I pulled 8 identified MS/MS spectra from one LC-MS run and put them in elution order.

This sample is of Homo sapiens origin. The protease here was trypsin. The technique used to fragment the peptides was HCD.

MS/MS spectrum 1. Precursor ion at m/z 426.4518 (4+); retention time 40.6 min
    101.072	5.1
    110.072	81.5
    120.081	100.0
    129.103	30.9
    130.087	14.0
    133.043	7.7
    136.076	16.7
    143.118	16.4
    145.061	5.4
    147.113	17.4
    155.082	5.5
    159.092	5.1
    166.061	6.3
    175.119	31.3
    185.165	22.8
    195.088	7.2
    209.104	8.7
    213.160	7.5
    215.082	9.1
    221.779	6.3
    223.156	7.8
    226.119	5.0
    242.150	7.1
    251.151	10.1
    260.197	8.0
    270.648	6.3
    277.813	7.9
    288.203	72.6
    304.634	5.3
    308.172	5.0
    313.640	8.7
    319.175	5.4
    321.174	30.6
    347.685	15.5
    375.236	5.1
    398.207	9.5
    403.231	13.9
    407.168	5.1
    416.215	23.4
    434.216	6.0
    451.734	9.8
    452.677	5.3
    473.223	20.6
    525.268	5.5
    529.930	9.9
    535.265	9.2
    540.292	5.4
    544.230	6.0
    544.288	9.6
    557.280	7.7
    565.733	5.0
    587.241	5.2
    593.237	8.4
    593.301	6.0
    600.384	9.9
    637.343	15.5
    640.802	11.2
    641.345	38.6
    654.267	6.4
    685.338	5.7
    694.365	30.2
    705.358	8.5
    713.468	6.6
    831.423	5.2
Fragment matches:
mz,ion
175.119,y1
288.203,y2
403.231,y3
540.292,y4
270.648,y4++
637.343,y5
319.175,y5++
694.365,y6
347.685,y6++
831.423,y7
416.215,y7++
277.813,y7+++
451.734,y8++
525.268,y9++
640.802,y11++
473.223,y12+++
529.930,y14+++
654.267,b6
145.061,a2
155.082,GP internal
195.088,HG internal
209.104,AH internal
223.156,LH-CO internal
251.151,LH internal
308.172,GLH internal
407.168,GPHD internal
110.072,imm(H)
120.081,imm(F)
133.043,imm(C(cam))
Best match: N[Deamidated]GLHC[Carbamidomethyl]AFAHGPHDLR (0.99)
Precursor error: -0.8 ppm | Species: Homo sapiens

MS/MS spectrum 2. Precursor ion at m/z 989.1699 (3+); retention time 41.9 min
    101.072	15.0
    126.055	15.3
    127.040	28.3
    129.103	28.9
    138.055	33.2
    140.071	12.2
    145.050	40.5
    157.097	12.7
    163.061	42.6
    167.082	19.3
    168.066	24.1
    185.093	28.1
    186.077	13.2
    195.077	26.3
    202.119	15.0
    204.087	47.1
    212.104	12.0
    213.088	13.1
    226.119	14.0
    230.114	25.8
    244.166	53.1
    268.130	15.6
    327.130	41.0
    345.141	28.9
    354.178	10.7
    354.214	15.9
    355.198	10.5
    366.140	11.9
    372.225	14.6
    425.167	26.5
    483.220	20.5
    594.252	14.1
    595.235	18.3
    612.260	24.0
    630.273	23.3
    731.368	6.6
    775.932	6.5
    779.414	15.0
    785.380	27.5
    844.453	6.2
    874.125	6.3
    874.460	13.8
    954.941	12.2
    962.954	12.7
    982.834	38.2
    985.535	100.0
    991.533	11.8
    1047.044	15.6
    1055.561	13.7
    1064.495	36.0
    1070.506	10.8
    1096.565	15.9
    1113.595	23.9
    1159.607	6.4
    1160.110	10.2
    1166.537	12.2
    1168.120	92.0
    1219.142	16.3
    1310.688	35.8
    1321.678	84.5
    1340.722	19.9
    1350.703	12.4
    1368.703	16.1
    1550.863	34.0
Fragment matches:
mz,ion
244.166,y2
372.225,y3
985.535,y9
1113.595,y10
1340.722,y13
1550.863,y15
775.932,y15++
991.533,y19++
1055.561,y20++
1168.120,y22++
1310.688,y25++
874.125,y25+++
230.114,b2
345.141,b3
630.273,b6
129.103,y1-H2O
354.214,y3-H2O
355.198,y3-NH3
1096.565,y10-NH3
1047.044,y20-NH3++
1159.607,y22-NH3++
212.104,b2-H2O
213.088,b2-NH3
327.130,b3-H2O
425.167,b4-NH3
612.260,b6-H2O
101.072,a1
202.119,a2
982.834,parent-H2O+++
157.097,PS-CO internal
167.082,PS-H2O internal
185.093,PS internal
226.119,PQ internal
354.178,PQQ internal
483.220,PQQE internal
874.460,y25+++ M+1
1160.110,y22-NH3++ M+1
Best match: QTDPSTPQQESSKPLGGIQPSSQTIQPK picked at isotope +1 (0.90)
Species: Homo sapiens

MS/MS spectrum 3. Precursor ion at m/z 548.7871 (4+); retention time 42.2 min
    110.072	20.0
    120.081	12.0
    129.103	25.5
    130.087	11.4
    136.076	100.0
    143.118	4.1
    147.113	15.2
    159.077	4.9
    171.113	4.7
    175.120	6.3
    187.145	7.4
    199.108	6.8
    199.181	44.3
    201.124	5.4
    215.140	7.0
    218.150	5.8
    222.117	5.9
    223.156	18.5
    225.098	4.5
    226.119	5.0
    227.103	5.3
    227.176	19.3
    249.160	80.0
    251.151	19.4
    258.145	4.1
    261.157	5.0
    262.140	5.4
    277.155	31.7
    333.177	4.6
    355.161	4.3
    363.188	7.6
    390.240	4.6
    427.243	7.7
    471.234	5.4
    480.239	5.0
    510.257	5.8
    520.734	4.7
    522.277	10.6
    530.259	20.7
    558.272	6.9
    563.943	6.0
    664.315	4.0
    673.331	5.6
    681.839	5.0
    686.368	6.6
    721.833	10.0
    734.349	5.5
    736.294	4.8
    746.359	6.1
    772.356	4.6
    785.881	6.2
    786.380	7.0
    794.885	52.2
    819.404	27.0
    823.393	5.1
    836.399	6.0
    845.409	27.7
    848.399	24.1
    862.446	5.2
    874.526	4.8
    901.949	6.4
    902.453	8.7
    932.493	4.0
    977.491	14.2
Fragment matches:
mz,ion
147.113,y1
262.140,y2
363.188,y3
510.257,y4
734.349,y6
862.446,y7
681.839,y11++
746.359,y12++
794.885,y13++
530.259,y13+++
845.409,y14++
563.943,y14+++
901.949,y15++
227.176,b2
390.240,b3
129.103,y1-H2O
130.087,y1-NH3
673.331,y11-NH3++
785.881,y13-H2O++
786.380,y13-NH3++
836.399,y14-H2O++
199.181,a2
171.113,TP-CO internal
187.145,LT-CO internal
199.108,TP internal
215.140,LT internal
225.098,SH internal
227.103,PE internal
258.145,EK internal
355.161,PEQ internal
110.072,imm(H)
120.081,imm(F)
136.076,imm(Y)
902.453,y15++ M+1
Best match: ILYLTPEQEKDKSHFTDK (0.99)
Precursor error: +1.5 ppm | Species: Homo sapiens
Probable co-eluting peptide: YLGAMQVADK [z=2] - b2 277.155, y3 333.177, b6 664.315, y8 819.404, y9 932.493

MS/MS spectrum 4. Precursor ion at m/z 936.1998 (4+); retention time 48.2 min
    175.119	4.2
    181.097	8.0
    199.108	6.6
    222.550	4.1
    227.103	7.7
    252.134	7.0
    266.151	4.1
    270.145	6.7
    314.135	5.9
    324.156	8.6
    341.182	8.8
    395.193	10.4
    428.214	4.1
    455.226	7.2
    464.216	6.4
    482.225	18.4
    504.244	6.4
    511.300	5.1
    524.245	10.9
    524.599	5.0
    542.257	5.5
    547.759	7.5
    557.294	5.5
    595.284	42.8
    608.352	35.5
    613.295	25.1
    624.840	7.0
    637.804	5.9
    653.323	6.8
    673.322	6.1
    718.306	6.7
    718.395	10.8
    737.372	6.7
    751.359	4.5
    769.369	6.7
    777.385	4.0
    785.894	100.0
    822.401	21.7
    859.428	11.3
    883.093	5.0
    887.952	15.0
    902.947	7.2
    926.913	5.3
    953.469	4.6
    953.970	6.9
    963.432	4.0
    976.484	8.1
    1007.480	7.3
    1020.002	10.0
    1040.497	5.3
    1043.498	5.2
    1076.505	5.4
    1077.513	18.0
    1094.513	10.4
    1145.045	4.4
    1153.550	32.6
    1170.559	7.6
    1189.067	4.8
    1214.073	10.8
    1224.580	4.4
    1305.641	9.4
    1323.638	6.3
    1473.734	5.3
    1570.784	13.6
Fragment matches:
mz,ion
175.119,y1
511.300,y5
608.352,y6
1305.641,y13
653.323,y13++
1473.734,y15
737.372,y15++
1570.784,y16
785.894,y16++
859.428,y17++
902.947,y18++
953.469,y19++
1040.497,y21++
1153.550,y23++
769.369,y23+++
1189.067,y24++
1224.580,y25++
1323.638,y27++
777.385,y16-NH3++
1145.045,y23-NH3++
181.097,PT-H2O internal
199.108,PT internal
227.103,PE internal
252.134,PTA-H2O internal
266.151,APP internal
270.145,PTA internal
314.135,PES internal
324.156,PPE internal
341.182,PTAA internal
395.193,APPE internal
482.225,PPEAS internal
953.970,y19++ M+1
Best match: [Acetyl]-AGQGTSAPPEASPTAAPESSTSFPPAPTSGMSHPPPAAR (0.90)
Precursor error: +8.7 ppm | Species: Homo sapiens

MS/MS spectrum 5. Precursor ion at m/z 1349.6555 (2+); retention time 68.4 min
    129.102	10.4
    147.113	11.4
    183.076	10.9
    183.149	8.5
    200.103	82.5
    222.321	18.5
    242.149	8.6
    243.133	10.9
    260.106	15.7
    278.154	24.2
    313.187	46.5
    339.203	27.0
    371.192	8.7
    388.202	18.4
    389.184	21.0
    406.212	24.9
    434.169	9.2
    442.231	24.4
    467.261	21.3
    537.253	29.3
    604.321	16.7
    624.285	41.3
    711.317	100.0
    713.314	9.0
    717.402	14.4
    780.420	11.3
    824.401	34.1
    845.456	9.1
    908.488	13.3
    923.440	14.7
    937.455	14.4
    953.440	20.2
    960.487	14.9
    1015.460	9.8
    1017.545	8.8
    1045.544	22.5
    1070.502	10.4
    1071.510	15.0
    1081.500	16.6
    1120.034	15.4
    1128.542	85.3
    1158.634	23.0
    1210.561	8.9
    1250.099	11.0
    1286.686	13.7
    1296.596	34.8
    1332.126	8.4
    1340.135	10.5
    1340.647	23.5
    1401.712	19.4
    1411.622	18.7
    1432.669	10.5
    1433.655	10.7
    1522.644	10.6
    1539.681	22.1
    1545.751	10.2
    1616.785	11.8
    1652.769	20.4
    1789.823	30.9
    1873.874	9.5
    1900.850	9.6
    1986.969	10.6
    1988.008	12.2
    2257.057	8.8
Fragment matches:
mz,ion
147.113,y1
278.154,y2
406.212,y3
537.253,y4
624.285,y5
711.317,y6
824.401,y7
953.440,y8
1081.500,y9
1296.596,y11
1411.622,y12
1539.681,y13
1652.769,y14
1789.823,y15
1128.542,y19++
200.103,b2
313.187,b3
442.231,b4
780.420,b7
908.488,b8
1045.544,b9
1158.634,b10
1286.686,b11
1401.712,b12
937.455,b16++
129.102,y1-H2O
388.202,y3-H2O
389.184,y3-NH3
1522.644,y13-NH3
1900.850,y16-NH3
1071.510,y18-NH3++
1120.034,y19-NH3++
183.076,b2-NH3
1017.545,a9
1340.135,parent-H2O++
1340.647,parent-NH3++
242.149,QL internal
243.133,LE internal
260.106,MQ internal
339.203,PLQ internal
371.192,QLE internal
434.169,SSMQ internal
467.261,PLQQ internal
604.321,PLQQH internal
717.402,PLQQHL internal
Best match: AQLEPLQQHLQDSQQEISSMQMK picked at isotope +1 (0.90)
Species: Homo sapiens

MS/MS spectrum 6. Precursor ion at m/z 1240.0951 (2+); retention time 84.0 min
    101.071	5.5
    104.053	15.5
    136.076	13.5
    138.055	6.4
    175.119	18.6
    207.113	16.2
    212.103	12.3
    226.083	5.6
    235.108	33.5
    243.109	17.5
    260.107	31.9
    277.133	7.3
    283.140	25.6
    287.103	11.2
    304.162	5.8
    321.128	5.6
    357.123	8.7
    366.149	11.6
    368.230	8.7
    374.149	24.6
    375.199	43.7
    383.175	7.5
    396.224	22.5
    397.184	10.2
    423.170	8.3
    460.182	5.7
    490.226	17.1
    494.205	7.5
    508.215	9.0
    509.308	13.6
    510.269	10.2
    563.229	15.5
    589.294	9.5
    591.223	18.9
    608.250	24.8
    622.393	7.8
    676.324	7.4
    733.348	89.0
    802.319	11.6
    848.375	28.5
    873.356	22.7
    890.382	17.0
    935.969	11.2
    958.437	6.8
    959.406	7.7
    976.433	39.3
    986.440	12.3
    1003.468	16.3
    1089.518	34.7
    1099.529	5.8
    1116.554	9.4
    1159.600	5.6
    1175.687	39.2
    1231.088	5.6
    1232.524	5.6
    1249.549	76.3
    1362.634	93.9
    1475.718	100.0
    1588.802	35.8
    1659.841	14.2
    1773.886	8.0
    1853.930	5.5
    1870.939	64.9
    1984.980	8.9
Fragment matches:
mz,ion
175.119,y1
304.162,y2
375.199,y3
490.226,y4
589.294,y5
676.324,y6
733.348,y7
848.375,y8
976.433,y9
1089.518,y10
1249.549,y11
1362.634,y12
1475.718,y13
1588.802,y14
1659.841,y15
1773.886,y16
1870.939,y17
935.969,y17++
1984.980,y18
235.108,b2
366.149,b3
494.205,b4
608.250,b5
890.382,b8
1003.468,b9
1116.554,b10
959.406,y9-NH3
1232.524,y11-NH3
591.223,b5-NH3
802.319,b7-NH3
873.356,b8-NH3
986.440,b9-NH3
1099.529,b10-NH3
207.113,a2
1231.088,parent-NH3++
212.103,NP internal
243.109,QN internal
260.107,MQ internal
283.140,PNA internal
374.149,MQN internal
396.224,PNAI internal
397.184,NPNA internal
423.170,YMQ internal
509.308,PNAII internal
622.393,PNAIIL internal
101.071,imm(Q)
104.053,imm(M)
136.076,imm(Y)
Best match: AYMQNPNAIILC[Carbamidomethyl]IQDGSVDAER picked at isotope +1 (0.90)
Species: Homo sapiens

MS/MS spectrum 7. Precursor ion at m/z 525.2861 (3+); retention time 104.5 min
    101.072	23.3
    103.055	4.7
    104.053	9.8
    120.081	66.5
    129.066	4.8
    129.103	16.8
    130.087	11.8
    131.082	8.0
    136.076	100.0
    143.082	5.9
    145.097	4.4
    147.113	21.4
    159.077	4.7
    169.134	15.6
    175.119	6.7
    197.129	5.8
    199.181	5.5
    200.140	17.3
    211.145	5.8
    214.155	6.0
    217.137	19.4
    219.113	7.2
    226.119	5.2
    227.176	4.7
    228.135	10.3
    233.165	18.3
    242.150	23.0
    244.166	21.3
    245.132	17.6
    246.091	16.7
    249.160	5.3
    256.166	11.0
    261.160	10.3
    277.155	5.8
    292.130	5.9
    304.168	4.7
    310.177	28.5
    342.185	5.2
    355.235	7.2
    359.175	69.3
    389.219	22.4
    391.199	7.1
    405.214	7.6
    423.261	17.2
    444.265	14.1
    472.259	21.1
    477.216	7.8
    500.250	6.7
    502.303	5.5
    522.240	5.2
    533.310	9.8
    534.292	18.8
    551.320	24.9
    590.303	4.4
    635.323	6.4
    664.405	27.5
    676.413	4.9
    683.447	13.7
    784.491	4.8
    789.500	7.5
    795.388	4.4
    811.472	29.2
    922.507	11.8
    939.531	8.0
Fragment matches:
mz,ion
147.113,y1
310.177,y2
423.261,y3
551.320,y4
664.405,y5
811.472,y6
939.531,y7
245.132,b2
359.175,b3
472.259,b4
635.323,b5
129.103,y1-H2O
130.087,y1-NH3
533.310,y4-H2O
534.292,y4-NH3
922.507,y7-NH3
217.137,a2
444.265,a4
200.140,NL-CO internal
214.155,IQ-CO internal
228.135,NL internal
233.165,FI-CO internal
242.150,IQ internal
246.091,MN internal
249.160,LY-CO internal
261.160,FI internal
277.155,LY internal
292.130,YQ internal
355.235,IQL internal
389.219,QFI internal
391.199,NLY internal
405.214,LYQ internal
502.303,FIQL internal
522.240,MNLY internal
101.072,imm(Q)
104.053,imm(M)
120.081,imm(F)
136.076,imm(Y)
Best match: IMNLYQFIQLYK (0.99)
Precursor error: -0.6 ppm | Species: Homo sapiens

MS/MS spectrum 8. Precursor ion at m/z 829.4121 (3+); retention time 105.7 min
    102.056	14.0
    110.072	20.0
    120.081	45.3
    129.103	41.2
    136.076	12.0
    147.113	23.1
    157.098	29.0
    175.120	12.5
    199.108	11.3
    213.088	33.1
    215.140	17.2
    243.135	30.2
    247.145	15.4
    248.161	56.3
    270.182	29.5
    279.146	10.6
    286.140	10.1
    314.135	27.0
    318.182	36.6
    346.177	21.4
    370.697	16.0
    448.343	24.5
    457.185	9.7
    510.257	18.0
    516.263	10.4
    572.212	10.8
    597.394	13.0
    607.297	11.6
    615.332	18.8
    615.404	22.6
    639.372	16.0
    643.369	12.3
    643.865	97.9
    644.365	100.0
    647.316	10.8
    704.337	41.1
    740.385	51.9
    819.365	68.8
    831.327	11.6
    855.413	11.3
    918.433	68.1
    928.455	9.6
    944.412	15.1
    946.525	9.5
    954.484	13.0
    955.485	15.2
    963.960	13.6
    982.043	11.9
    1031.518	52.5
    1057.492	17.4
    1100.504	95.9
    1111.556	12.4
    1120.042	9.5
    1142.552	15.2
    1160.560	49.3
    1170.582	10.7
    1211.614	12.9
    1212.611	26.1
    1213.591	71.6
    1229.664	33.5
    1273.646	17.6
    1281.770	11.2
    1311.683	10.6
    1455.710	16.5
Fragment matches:
mz,ion
147.113,y1
248.161,y2
510.257,y4
647.316,y5
704.337,y6
819.365,y7
918.433,y8
1031.518,y9
516.263,y9++
1160.560,y10
1273.646,y11
157.098,b1
270.182,b2
928.455,b8
1100.504,b10
1213.591,b11
607.297,b11++
1455.710,b13
1120.042,b20++
1142.552,y10-H2O
129.103,a1
215.140,LE-CO internal
243.135,LE internal
286.140,GDI internal
318.182,LFG internal
457.185,DGHF internal
102.056,imm(E)
110.072,imm(H)
120.081,imm(F)
Best match: [Carbamyl]-LLFGHSTEGDILELVDGHFDTK (0.99)
Precursor error: +0.8 ppm | Species: Homo sapiens